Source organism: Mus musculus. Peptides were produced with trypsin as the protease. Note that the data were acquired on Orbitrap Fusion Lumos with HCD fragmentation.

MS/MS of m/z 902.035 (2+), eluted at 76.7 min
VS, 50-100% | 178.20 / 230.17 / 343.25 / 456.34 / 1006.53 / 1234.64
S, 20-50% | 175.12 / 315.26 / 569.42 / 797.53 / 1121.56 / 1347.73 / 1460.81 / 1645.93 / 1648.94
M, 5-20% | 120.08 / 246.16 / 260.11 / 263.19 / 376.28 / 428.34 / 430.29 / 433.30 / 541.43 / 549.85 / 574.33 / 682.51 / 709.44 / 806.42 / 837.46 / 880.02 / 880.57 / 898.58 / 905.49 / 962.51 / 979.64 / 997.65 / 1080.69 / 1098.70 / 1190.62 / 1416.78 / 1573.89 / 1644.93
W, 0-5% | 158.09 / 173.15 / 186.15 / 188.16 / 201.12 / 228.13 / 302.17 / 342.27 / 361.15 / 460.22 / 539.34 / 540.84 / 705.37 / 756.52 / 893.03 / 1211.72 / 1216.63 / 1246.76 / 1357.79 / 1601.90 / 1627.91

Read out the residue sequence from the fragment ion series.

Precursor record: m/z 902.035 | charge 2+ | neutral mass 1802.055 Da.

For the y series, read from the C-terminus and start from water plus a proton (19.018):
y1 175.12: +156.10 = R
y2 246.16: +71.04 = A
y ion 574.33: +328.17 = residues left unassigned
y ion 705.37: +131.04 = M
y ion 806.42: +101.05 = T
y ion 905.49: +99.07 = V
y ion 1006.53: +101.04 = T
y ion 1121.56: +115.03 = D
y ion 1234.64: +113.08 = L/I
y ion 1347.73: +113.09 = L/I
y ion 1460.81: +113.08 = L/I
MH+ - last y ion: 342.25 = L/I with the terminal +229.16

b series read N-terminus first; origin at a proton (1.007):
b1 343.25: +342.24 = L/I with the terminal +229.16
b2 456.34: +113.09 = L/I
b3 569.42: +113.08 = L/I
b4 682.51: +113.09 = L/I
b5 797.53: +115.02 = D
b6 898.58: +101.05 = T
b7 997.65: +99.07 = V
b8 1098.70: +101.05 = T
b10 1357.79: +259.09 = a gap that may be C(+57.02) + V, or M + Q (this step gives no order)

The complement of y 574.33 lies 128.05 from b 1357.79: Q
The complement of y 246.16 lies 200.12 from b 1357.79: a gap that may be L/I + S, or T + V (this step gives no order)

That gives (tmt)-LLLLDTVTMQ<gap 200.12>AR; these steps do not settle the rest. Read L as L or I.

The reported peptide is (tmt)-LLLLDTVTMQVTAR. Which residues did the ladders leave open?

200.12: VT, 200.116 by calculation
Peptide mass: 1802.054 Da (calculated).

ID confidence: 99%
Fragment ions: {"y1": 175.12, "y2": 246.16, "y5": 574.33, "y6": 705.37, "y7": 806.42, "y8": 905.49, "y9": 1006.53, "y10": 1121.56, "y11": 1234.64, "y12": 1347.73, "y13": 1460.81, "b1": 343.25, "b2": 456.34, "b3": 569.42, "b4": 682.51, "b5": 797.53, "b6": 898.58, "b7": 997.65, "b8": 1098.70, "b10": 1357.79, "y1-NH3": 158.09, "y11-H2O": 1216.63, "b6-H2O": 880.57, "b7-H2O": 979.64, "b8-H2O": 1080.69, "b9-H2O": 1211.72, "a1": 315.26, "a2": 428.34, "a3": 541.43, "parent-H2O(2+)": 893.03, "int. TV": 201.12, "int. QV": 228.13, "int. MQ": 260.11, "int. TVT": 302.17, "int. TMQ": 361.15, "int. VTMQ": 460.22, "cleaved tag": 230.17}